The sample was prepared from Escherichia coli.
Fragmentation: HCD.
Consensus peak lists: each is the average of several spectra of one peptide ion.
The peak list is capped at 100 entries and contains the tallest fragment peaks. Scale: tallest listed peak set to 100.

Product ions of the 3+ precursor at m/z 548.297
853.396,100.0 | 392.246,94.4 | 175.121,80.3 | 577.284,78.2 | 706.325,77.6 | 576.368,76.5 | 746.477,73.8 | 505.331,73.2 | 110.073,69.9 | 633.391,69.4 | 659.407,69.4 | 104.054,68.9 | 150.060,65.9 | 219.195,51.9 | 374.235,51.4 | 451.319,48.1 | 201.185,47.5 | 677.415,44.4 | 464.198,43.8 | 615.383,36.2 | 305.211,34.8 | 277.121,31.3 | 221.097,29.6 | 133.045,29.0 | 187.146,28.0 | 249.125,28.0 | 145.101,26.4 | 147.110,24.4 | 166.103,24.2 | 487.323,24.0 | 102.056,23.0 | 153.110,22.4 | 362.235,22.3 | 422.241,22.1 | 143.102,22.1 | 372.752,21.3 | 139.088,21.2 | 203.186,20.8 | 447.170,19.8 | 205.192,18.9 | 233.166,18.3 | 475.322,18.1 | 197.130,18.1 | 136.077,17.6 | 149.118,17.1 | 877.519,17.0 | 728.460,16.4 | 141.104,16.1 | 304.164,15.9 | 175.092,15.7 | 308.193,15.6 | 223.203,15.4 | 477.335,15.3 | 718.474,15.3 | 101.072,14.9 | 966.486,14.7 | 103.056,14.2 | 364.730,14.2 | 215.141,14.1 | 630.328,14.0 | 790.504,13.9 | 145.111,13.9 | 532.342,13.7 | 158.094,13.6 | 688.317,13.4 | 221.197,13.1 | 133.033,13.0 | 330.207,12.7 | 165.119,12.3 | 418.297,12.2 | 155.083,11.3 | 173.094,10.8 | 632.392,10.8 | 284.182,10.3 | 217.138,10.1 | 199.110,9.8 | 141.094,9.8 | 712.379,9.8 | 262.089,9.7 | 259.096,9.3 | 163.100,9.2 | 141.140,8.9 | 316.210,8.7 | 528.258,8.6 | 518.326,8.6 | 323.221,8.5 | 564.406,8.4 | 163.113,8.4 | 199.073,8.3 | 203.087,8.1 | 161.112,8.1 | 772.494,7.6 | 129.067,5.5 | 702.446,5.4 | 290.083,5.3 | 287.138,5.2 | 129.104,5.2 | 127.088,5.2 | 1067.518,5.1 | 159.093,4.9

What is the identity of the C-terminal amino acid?
It is arginine (R).

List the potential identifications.
* (+304.21)-SIATLFELC(+57.02)ER [99%]

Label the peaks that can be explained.
  175.12 y1
  304.16 y2
  464.20 y3
  577.28 y4
  706.33 y5
  853.40 y6
  966.49 y7
  1067.52 y8
  392.25 b1
  505.33 b2
  576.37 b3
  677.42 b4
  790.50 b5
  158.09 y1-17
  287.14 y2-17
  447.17 y3-17
  688.32 y5-18
  487.32 b2-18
  659.41 b4-18
  772.49 b5-18
  477.34 a2
  102.06 imm E
  133.05 imm C(cam)
  305.21 intact tag

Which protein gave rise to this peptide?
Chromosome partition protein MukB (mukB, P22523), residues 1415 to 1425.